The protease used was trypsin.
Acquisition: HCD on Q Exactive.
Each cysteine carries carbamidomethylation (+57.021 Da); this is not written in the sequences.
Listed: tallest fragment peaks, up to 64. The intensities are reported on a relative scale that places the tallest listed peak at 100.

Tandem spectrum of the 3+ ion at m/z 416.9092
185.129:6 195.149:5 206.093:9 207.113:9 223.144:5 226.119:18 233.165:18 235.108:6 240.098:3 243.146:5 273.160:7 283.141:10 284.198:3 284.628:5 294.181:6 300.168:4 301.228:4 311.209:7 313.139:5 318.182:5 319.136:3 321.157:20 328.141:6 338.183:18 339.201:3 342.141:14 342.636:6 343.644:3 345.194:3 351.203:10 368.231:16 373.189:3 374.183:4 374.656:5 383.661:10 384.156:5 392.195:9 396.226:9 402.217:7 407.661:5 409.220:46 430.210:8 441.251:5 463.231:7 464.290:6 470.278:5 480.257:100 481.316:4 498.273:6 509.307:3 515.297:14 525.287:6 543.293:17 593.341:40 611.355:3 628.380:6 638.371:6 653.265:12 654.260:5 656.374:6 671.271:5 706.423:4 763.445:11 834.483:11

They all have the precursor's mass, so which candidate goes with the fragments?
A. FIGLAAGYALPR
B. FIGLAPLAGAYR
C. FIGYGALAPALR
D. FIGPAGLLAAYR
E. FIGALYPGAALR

Choice D, FIGPAGLLAAYR. b and y ions matched in the spectrum: 1 for A, 3 for B, 1 for C, 10 for D and 1 for E.

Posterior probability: 0.99
Assignments: {"338.18": "y2", "409.22": "y3", "480.26": "y4", "593.34": "y5", "706.42": "y6", "763.45": "y7", "834.48": "y8", "318.18": "b3", "543.29": "b6", "656.37": "b7", "321.16": "y2-NH3", "392.20": "y3-NH3", "463.23": "y4-NH3", "300.17": "b3-H2O", "525.29": "b6-H2O", "638.37": "b7-H2O", "233.17": "a2", "515.30": "a6", "628.38": "a7", "185.13": "LA internal", "207.11": "AY-CO internal", "226.12": "GPA internal", "235.11": "AY internal", "283.14": "GPAG internal", "284.20": "GLL internal", "339.20": "IGPA internal"}